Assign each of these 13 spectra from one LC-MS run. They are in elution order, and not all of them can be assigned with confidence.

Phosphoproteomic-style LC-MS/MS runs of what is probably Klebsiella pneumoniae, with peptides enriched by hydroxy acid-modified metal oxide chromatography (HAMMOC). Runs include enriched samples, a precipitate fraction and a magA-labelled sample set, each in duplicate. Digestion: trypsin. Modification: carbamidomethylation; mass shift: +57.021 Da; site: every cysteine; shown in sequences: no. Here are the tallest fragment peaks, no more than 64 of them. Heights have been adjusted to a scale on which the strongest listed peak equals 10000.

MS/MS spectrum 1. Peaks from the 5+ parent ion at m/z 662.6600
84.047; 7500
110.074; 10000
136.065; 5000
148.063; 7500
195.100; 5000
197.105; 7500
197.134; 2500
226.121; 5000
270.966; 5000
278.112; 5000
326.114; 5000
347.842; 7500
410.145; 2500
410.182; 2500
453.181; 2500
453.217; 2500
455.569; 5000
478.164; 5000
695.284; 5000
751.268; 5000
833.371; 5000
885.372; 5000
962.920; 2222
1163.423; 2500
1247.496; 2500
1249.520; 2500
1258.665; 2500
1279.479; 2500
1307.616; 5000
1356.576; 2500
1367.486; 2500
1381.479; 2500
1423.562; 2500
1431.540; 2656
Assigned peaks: none
Peptide candidates: no peptide assigned

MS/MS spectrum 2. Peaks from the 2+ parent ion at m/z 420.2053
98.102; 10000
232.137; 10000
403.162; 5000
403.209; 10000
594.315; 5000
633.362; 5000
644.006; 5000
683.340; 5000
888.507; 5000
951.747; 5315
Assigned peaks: 232.137 [y2]; 403.209 [y4]
Peptide candidates:
- TTYANGGR - 0.65

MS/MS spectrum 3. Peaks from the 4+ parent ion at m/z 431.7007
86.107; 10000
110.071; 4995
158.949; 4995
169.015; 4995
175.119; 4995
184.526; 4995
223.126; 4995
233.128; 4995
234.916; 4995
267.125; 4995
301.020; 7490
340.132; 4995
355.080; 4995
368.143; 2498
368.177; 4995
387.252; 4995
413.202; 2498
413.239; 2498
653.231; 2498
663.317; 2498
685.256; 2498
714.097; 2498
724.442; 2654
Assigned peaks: none
Peptide candidates: unassigned

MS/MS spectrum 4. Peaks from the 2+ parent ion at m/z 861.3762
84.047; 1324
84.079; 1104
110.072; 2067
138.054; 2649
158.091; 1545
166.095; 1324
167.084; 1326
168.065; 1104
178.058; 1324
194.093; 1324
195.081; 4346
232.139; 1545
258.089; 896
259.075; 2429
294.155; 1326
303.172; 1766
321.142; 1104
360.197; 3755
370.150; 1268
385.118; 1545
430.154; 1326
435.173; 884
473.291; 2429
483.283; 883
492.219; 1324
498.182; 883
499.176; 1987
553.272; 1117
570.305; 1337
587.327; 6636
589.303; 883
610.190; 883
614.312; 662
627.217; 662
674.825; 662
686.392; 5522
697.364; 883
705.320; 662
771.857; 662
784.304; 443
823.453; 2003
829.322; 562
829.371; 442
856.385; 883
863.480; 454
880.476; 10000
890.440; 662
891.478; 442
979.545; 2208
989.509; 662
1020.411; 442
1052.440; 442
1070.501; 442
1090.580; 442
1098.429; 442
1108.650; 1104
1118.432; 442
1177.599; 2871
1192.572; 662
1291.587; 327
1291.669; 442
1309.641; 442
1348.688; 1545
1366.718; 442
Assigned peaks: none
Peptide candidates: none found

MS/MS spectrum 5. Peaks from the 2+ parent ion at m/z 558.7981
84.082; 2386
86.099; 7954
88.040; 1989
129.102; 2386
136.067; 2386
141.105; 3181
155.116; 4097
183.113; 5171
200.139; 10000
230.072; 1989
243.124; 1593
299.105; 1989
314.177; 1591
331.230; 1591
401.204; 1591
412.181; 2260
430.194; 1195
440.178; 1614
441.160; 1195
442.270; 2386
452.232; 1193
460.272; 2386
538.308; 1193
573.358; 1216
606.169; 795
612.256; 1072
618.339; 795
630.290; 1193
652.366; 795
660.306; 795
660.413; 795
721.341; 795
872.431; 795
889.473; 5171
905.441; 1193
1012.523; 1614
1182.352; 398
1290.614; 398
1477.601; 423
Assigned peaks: 84.082 [K-NH3 immonium]; 86.099 [L/I immonium]; 88.040 [D immonium]; 129.102 [y1-H2O]; 200.139 [a2]; 230.072 [int. ND]; 314.177 [a3]; 331.230 [y3]; 401.204 [int. SIEA]; 430.194 [int. INDS]; 440.178 [b4-NH3]; 442.270 [y4-H2O]; 460.272 [y4]; 573.358 [y5]; 660.413 [y6]; 872.431 [y8-NH3]; 889.473 [y8]
Peptide candidates:
- NINDSIEAIK - 0.95
Elemental formula: C47H81N13O18
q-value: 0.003
Stretches of unproven order: N1-I2, N3-D4, A8-K10

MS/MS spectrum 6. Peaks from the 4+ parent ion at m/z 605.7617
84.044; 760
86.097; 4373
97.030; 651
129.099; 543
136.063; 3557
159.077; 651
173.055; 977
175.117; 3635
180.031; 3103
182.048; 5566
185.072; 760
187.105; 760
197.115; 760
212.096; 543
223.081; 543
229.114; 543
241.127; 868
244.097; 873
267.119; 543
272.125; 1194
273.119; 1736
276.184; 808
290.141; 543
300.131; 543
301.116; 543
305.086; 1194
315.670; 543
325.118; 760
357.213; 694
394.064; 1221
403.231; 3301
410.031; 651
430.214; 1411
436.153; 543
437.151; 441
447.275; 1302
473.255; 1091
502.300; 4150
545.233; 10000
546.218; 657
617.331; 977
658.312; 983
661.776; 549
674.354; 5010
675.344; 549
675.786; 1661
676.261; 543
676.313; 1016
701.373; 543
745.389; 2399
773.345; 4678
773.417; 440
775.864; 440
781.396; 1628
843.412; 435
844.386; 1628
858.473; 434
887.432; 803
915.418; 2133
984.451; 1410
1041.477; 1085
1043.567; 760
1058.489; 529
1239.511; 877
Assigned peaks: none
Peptide candidates: not identified

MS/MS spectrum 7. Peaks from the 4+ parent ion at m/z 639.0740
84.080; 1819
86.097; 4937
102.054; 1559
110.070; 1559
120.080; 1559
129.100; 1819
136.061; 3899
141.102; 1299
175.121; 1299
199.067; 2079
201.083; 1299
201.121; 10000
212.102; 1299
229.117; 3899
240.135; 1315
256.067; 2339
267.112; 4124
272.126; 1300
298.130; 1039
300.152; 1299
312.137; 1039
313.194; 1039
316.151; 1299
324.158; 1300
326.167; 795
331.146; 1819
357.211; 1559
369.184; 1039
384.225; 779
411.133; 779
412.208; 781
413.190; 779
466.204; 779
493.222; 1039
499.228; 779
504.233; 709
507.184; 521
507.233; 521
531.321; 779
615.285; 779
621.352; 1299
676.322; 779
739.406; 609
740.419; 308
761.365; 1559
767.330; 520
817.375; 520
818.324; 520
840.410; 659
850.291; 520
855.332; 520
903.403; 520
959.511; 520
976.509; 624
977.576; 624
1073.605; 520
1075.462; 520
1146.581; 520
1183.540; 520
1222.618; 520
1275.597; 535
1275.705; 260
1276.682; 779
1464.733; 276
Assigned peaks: none
Peptide candidates: unidentified

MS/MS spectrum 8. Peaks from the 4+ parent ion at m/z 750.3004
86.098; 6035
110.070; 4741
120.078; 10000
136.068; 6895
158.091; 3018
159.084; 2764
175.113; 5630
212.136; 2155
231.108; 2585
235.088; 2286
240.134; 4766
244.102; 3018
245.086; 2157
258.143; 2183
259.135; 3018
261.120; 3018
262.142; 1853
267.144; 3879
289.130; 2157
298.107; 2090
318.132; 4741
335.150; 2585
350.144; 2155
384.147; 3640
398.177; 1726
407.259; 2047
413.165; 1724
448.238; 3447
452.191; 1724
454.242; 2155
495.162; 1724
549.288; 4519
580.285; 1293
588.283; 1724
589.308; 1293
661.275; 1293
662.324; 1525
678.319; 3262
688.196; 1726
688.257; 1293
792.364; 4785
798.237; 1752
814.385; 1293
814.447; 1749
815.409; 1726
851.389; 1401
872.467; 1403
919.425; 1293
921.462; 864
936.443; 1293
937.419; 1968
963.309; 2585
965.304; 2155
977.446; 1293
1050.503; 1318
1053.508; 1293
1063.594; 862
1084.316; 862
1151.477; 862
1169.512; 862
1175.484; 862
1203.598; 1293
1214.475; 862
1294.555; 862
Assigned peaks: none
Peptide candidates: not identified

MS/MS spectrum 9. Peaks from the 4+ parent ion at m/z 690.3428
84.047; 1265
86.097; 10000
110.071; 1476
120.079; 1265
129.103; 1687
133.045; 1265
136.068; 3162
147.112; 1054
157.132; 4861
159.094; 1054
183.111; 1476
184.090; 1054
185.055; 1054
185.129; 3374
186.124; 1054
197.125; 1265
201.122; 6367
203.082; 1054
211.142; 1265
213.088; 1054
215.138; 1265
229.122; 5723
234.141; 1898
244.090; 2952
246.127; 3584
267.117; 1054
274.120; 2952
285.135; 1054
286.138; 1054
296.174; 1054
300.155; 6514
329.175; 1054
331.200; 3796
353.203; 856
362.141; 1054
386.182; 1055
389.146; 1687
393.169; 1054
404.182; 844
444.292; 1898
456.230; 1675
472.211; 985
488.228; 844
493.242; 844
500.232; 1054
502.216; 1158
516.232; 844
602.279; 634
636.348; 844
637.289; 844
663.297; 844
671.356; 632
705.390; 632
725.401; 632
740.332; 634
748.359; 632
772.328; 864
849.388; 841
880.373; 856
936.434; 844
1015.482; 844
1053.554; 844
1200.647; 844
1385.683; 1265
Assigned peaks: none
Peptide candidates: none found

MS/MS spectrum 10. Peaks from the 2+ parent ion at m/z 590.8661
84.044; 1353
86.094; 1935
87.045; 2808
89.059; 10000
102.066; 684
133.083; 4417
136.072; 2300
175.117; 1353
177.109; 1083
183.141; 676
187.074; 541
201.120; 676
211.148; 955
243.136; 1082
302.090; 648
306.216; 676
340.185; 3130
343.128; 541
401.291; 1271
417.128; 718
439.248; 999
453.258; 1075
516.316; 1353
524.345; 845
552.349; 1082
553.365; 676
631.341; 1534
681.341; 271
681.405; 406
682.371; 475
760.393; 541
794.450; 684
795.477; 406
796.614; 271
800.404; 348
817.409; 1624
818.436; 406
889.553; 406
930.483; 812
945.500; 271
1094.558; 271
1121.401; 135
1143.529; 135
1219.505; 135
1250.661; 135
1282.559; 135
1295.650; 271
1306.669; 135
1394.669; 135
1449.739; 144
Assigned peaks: none
Peptide candidates: unknown

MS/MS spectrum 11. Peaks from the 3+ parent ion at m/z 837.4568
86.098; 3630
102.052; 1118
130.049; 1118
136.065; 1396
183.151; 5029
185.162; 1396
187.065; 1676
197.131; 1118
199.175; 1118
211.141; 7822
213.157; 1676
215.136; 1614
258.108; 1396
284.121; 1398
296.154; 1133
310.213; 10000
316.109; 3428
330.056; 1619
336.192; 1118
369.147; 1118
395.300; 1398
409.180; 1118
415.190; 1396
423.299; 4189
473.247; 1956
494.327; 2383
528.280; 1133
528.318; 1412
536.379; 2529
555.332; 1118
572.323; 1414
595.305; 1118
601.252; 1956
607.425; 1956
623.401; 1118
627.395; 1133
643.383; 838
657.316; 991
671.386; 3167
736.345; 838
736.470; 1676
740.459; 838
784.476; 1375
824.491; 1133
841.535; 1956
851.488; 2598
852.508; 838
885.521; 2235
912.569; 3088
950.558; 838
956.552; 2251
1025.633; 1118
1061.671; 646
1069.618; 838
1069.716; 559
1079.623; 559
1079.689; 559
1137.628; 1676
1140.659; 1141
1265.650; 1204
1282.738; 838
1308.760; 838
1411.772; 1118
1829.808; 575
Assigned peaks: none
Peptide candidates: no confident match

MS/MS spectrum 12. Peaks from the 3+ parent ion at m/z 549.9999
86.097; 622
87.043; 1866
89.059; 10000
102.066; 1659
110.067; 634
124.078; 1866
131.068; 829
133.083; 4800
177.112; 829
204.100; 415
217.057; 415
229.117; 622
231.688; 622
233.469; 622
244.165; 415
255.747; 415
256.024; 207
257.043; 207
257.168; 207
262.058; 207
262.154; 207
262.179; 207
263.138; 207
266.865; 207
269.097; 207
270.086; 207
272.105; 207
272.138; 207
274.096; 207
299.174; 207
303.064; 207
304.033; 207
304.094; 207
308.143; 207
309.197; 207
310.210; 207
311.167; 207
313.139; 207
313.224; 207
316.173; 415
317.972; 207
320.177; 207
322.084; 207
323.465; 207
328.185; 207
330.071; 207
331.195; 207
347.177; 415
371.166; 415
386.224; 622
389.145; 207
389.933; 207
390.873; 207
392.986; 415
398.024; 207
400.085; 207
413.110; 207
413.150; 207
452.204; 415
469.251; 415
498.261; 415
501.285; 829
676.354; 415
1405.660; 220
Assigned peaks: none
Peptide candidates: no peptide assigned

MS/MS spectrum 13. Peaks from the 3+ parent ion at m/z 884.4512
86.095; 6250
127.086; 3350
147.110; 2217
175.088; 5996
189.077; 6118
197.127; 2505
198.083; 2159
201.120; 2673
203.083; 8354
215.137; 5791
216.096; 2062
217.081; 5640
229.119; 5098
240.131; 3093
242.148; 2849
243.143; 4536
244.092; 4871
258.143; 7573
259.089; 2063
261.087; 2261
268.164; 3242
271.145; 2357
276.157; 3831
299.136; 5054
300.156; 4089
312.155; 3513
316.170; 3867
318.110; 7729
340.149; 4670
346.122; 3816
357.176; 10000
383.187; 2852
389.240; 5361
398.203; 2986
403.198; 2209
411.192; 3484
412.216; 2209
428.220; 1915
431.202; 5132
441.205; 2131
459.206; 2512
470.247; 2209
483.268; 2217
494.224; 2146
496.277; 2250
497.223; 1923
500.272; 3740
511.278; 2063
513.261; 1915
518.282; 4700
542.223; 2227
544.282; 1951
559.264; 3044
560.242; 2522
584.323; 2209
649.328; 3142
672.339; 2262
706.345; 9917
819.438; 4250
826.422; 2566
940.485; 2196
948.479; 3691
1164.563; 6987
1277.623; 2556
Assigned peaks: none
Peptide candidates: not identified
Some peaks fit a peptide that may have been co-isolated: AMLQDIATLTGGTVISEEIGMELEK [z=3] - 147.110 [y1]; 203.083 [b2]; 276.157 [y2]; 316.170 [b3]; 389.240 [y3]; 518.282 [y4]; 649.328 [y5]; 672.339 [b6]; 706.345 [y6]; 819.438 [y7]; 948.479 [y8]; 1277.623 [y11]